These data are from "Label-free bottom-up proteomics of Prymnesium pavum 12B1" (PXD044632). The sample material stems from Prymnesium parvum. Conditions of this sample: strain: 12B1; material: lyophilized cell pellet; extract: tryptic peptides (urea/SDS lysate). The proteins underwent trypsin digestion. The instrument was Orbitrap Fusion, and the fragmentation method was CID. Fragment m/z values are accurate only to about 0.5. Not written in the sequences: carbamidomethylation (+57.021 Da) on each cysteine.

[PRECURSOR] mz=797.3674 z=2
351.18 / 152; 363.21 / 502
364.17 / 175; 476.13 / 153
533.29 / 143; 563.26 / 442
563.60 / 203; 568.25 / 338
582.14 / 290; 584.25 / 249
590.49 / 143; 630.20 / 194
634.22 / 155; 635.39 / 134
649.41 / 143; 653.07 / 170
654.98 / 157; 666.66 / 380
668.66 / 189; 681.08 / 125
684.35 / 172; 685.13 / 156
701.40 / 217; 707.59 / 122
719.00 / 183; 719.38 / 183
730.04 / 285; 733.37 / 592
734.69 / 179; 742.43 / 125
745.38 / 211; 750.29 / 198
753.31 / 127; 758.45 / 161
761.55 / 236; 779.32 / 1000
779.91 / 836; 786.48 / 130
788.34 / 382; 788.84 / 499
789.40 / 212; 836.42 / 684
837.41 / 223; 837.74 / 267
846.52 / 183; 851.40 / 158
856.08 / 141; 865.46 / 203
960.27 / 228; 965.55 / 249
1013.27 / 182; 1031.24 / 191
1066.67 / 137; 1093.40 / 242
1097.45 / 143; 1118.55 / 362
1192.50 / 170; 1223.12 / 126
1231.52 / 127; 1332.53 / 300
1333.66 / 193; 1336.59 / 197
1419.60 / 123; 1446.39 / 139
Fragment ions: 363.21 -> y(3), 364.17 -> y(3)+i, 476.13 -> y(4), 563.26 -> y(5), 630.20 -> b(6), 634.22 -> y(6), 758.45 -> b(7), 788.84 -> prec-18^2, 836.42 -> y(8), 837.41 -> y(8)+i, 960.27 -> b(9), 1031.24 -> b(10), 1118.55 -> b(11), 1231.52 -> b(12), 1332.53 -> b(13), 1333.66 -> b(13)+i, 1336.59 -> y(12), 1419.60 -> b(14)
Proposed sequence: SAVDEQQSDASLTSR
Posterior probability: 0.99
Monoisotopic mass: 1592.7278 Da | Cleavages seen: 9 of 14 | Protein match: RING-type domain-containing protein (AB1Y20_000012, A0AB34K3R5) | Location: 308-322 | Species: Prymnesium parvum | Observed mass: 1592.720 Da | Order taken from the database: S1-V3, D4-Q6, S8-D9